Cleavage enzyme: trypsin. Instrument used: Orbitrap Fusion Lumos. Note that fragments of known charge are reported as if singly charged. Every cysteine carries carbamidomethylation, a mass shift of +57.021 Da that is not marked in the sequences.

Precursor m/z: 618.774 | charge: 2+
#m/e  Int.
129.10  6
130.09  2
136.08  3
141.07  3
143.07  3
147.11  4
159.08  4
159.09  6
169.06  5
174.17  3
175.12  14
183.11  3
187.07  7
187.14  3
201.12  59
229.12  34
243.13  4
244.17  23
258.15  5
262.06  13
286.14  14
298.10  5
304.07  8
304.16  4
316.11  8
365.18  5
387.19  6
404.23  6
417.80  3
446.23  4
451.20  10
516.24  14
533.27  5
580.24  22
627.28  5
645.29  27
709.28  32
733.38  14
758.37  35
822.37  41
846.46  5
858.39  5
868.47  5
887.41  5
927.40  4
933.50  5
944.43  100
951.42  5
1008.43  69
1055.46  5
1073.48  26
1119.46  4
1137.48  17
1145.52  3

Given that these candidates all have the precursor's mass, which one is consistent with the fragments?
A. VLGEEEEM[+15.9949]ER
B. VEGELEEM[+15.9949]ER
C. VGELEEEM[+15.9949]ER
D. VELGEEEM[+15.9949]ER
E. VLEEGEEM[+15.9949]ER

(B)

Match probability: 99%
Explained peaks: [(159.08, "int. EG-CO"), (169.06, "int. EG-H2O"), (175.12, "y(1)"), (187.07, "int. EG"), (201.12, "a(2)"), (229.12, "b(2)"), (243.13, "int. EL"), (258.15, "a(3)"), (286.14, "b(3)"), (298.10, "int. EGE-H2O"), (304.16, "y(2)"), (316.11, "int. EGE"), (451.20, "y(3)"), (516.24, "y(4)-CH4SO"), (580.24, "y(4)"), (645.29, "y(5)-CH4SO"), (709.28, "y(5)"), (758.37, "y(6)-CH4SO"), (822.37, "y(6)"), (944.43, "y(8)-CH4SO"), (951.42, "y(7)"), (1008.43, "y(8)"), (1073.48, "y(9)-CH4SO"), (1119.46, "y(9)-H2O"), (1137.48, "y(9)")]